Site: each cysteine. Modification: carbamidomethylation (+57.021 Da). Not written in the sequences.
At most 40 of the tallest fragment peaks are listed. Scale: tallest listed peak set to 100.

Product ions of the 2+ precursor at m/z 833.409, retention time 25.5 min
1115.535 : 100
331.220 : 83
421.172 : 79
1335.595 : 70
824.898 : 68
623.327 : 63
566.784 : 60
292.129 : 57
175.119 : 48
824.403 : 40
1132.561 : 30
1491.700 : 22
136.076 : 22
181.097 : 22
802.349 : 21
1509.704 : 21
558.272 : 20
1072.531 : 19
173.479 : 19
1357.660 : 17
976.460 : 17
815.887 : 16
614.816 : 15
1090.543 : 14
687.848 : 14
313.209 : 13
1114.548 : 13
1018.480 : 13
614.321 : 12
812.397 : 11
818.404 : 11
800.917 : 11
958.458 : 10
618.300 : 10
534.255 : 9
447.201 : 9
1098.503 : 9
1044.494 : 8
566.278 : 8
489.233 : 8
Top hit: YQELPNSGPPHDRR
Assignment confidence: very likely, 90%
Mods: none
Calculated monoisotopic mass: 1664.8019 Da
Matched intensity: 80%
Bonds covered: 5 of 13
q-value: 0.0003
Taxon: Homo sapiens
Neutral mass: 1664.803 Da
Order not shown by the fragments: Y1-Q2, P5-D12
Fragment assignments:
136.076  immonium Y
175.119  y1
292.129  b2
313.209  y2-H2O
331.220  y2
421.172  b3
447.201  PPHD internal
534.255  b4
558.272  y10-NH3^2+
566.278  y4-NH3
566.784  y10^2+
614.321  y11-H2O^2+
614.816  y11-NH3^2+
623.327  y11^2+
687.848  y12^2+
824.403  prec-H2O^2+
824.898  prec-NH3^2+
1018.480  y9-NH3
1114.548  y10-H2O
1115.535  y10-NH3
1132.561  y10
1335.595  b12
1357.660  y12-NH3
1491.700  b13

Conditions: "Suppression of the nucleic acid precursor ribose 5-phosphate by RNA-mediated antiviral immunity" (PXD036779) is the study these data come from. The sample is from Homo sapiens. Cleaved with trypsin. Acquired on Orbitrap Fusion.